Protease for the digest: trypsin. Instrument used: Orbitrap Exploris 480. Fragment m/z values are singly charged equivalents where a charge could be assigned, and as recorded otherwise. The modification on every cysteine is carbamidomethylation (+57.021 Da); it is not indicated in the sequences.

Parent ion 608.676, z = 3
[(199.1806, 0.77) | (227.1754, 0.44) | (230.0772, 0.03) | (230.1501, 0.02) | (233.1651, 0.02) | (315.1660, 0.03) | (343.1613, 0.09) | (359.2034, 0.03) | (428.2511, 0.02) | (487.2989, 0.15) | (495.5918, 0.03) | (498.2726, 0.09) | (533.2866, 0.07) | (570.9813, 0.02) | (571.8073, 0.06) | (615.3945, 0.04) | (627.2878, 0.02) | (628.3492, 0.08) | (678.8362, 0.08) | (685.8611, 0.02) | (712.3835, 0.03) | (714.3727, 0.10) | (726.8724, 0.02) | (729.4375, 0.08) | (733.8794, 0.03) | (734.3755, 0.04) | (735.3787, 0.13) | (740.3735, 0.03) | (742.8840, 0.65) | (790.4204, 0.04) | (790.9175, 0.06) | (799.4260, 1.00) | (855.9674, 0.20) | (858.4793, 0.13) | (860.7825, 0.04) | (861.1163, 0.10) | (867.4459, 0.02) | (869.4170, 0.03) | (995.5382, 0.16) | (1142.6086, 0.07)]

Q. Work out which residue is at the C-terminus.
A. Lysine (K)

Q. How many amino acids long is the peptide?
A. 16 residues long.

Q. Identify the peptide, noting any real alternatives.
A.
- ILLGGDLFHENKPSRK (very high, 99%)

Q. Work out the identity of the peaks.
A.
- 199.1806: a2
- 227.1754: b2
- 230.0772: internal GGD
- 343.1613: internal LGGD
- 487.2989: y4
- 495.5918: y13+++
- 498.2726: y8++
- 533.2866: y14+++
- 570.9813: y15+++
- 571.8073: y9++
- 615.3945: y5
- 628.3492: y10++
- 685.8611: y11++
- 714.3727: y12++
- 729.4375: y6
- 733.8794: y13-H2O++
- 734.3755: y13-NH3++
- 742.8840: y13++
- 790.4204: y14-H2O++
- 790.9175: y14-NH3++
- 799.4260: y14++
- 855.9674: y15++
- 858.4793: y7
- 995.5382: y8
- 1142.6086: y9